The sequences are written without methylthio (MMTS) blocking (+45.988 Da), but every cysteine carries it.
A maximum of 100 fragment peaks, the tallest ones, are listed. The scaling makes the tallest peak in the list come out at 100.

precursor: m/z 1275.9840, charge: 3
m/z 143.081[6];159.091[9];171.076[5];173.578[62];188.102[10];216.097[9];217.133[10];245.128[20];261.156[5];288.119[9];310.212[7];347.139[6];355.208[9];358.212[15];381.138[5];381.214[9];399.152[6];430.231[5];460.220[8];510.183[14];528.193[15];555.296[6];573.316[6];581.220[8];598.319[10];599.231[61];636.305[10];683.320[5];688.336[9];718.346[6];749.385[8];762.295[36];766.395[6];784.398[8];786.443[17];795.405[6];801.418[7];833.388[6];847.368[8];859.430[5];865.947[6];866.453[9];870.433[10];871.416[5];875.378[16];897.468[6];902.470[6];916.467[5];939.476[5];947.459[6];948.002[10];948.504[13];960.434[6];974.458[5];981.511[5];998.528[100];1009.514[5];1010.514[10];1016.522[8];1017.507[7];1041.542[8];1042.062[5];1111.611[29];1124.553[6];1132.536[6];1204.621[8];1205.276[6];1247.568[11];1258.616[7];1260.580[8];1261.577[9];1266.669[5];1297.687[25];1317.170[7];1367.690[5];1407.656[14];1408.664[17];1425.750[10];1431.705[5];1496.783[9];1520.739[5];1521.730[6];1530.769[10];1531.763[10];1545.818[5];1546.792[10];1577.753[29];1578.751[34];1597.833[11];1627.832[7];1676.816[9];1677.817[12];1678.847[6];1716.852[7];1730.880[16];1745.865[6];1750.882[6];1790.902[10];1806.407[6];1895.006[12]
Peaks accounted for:
y4	430.23
y7 +VTR	786.44
y9 +PD	998.53
y10 +L	1111.61
y11 +W	1297.69
y12 +Q	1425.75
y13 +A	1496.78
y14 +T	1597.83
y17 +PSL	1895.01
y17++	948.00
b2 +NT	216.10
b4 +PF	460.22
b15	1745.87
b26++	1520.74
y9-NH3	981.51
y17-NH3++	939.48
b5-H2O	555.30
b6-H2O	718.35
b7-H2O	833.39
b8-NH3	947.46
a2	188.10
internal TRP	355.21
internal PFL	358.21
internal PSLTAQ	598.32
internal PFLYD	636.31
internal PFLYDL	749.39
imm. W	159.09
y17++ 13C	948.50
Leading candidate: NTPFLYDLVMTHALEWPSLTAQWLPDVTRPEGK (fairly confident)
Modified residues: none | Share of listed intensity explained: 33% | Cleavages seen: 12 of 32 | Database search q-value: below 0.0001 | From protein: Histone-binding protein RBBP4 (Rbbp4, Q60972) | Position in protein: 27-59 | Organism: Mus musculus

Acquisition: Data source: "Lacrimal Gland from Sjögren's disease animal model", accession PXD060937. Sample from Mus musculus. The sample: material: lacrimal gland; strain: NOR/LtJ (NOD-derived); health: Sjögren's disease model (dry eye); time: 38 weeks of age; extract: urea lysate, S-Trap tryptic digest. Digestion was done with trypsin. Recorded with HCD fragmentation (instrument: Orbitrap Fusion ETD).